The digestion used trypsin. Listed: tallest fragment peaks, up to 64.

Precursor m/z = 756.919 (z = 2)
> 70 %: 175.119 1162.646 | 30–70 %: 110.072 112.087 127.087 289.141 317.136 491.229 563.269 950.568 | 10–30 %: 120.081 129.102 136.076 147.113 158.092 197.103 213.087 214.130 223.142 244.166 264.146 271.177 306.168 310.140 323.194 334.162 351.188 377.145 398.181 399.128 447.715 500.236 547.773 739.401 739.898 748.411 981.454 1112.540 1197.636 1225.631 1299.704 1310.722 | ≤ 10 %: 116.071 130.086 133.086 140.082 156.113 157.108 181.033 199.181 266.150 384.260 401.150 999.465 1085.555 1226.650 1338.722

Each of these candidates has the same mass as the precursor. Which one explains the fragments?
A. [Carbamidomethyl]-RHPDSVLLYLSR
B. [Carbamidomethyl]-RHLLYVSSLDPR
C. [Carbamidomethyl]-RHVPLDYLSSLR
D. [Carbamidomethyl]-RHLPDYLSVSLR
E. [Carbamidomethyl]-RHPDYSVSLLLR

The answer is E.

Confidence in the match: probable
Interpreted peaks: [(175.12, "y1"), (950.57, "y8"), (1162.65, "y10"), (1299.70, "y11"), (214.13, "b1"), (351.19, "b2"), (563.27, "b4"), (999.47, "b8"), (500.24, "b8^2"), (1112.54, "b9"), (1225.63, "b10"), (1338.72, "b11"), (157.11, "y1-18"), (158.09, "y1-17"), (271.18, "y2-17"), (384.26, "y3-17"), (334.16, "b2-17"), (398.18, "b6-18^2"), (447.72, "b7-18^2"), (981.45, "b8-18"), (491.23, "b8-18^2"), (547.77, "b9-18^2"), (323.19, "a2"), (1197.64, "a10"), (1310.72, "a11"), (748.41, "parent-17^2"), (213.09, "PD internal"), (110.07, "immonium H"), (112.09, "immonium R-17"), (136.08, "immonium Y")]